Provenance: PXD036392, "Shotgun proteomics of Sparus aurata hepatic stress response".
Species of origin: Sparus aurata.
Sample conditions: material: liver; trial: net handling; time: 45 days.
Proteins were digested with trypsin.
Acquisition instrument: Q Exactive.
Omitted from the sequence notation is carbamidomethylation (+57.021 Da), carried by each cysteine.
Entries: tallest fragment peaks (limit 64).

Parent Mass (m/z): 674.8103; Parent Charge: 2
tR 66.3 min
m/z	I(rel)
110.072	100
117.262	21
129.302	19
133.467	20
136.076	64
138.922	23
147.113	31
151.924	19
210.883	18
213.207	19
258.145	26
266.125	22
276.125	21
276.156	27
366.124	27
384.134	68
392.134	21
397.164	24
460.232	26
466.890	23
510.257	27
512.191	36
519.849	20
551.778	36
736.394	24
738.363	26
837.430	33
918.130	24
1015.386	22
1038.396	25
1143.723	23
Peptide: DMHQVLDAYEK
Est. probability: 0.90
Alternatives: none
Molecular formula: C58H89N15O20S; Calculated monoisotopic mass: 1347.6129 Da; Error: -5.1 ppm; Intensity explained: 60%; Backbone bonds with an ion: 7 of 10; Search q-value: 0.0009; Species: Sparus aurata; Precursor neutral mass: 1347.606 Da; Stretches of unproven order: D1-M2, L6-D7, A8-Y9
Ion assignments: 110.072: imm(H), 136.076: imm(Y), 147.113: y(1), 258.145: y(2)-H2O, 266.125: internal HQ, 276.156: y(2), 366.124: b(3)-H2O, 384.134: b(3), 397.164: internal MHQ, 510.257: y(4), 512.191: b(4), 551.778: y(9)²⁺, 738.363: y(6), 837.430: y(7)